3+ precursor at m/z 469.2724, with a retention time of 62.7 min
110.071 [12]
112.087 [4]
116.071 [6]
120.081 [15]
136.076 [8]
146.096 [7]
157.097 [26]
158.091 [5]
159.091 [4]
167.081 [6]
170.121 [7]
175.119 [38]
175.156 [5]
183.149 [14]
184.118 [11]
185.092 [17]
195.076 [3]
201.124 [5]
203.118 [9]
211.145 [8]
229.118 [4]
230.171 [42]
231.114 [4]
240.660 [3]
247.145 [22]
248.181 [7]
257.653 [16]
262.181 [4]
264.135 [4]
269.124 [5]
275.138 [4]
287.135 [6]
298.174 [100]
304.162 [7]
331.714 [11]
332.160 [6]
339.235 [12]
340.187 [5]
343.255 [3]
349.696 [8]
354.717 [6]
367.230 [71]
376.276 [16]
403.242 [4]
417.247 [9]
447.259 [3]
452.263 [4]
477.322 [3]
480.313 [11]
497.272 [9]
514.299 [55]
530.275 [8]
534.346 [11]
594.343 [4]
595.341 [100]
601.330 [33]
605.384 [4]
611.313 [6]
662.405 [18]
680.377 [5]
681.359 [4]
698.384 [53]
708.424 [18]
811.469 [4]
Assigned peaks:
  110.071 imm(H)
  112.087 imm(R-NH3)
  157.097 PS-CO internal
  158.091 y1-NH3
  167.081 PS-H2O internal
  175.119 y1
  183.149 LP-CO internal
  184.118 b1²⁺
  185.092 PS internal
  201.124 ID-CO internal
  211.145 LP internal
  229.118 ID internal
  230.171 cleaved tag
  240.660 b2²⁺
  257.653 y4²⁺
  287.135 y2-NH3
  298.174 b3²⁺
  304.162 y2
  339.235 a1
  340.187 PIE internal
  349.696 y6²⁺
  354.717 b4²⁺
  367.230 b1
  403.242 b5²⁺
  417.247 y3
  480.313 b2
  497.272 y4-NH3
  514.299 y4
  595.341 b3
  601.330 y5
  680.377 y6-H2O
  681.359 y6-NH3
  698.384 y6
  708.424 b4
  811.469 y7
Candidate peptides:
  [+229.1629]-HIDLPSPIER (99%)
Modifications: a TMT 6/10/11-plex tag on the N-terminus
Neutral mass: 1404.795 Da
Specificity: one end was not made by the enzyme

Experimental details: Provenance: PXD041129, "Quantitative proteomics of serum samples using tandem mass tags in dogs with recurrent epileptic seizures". The origin of the sample is Canis lupus. Peptides were produced with trypsin as the protease. Mass spectrometer used: Q Exactive.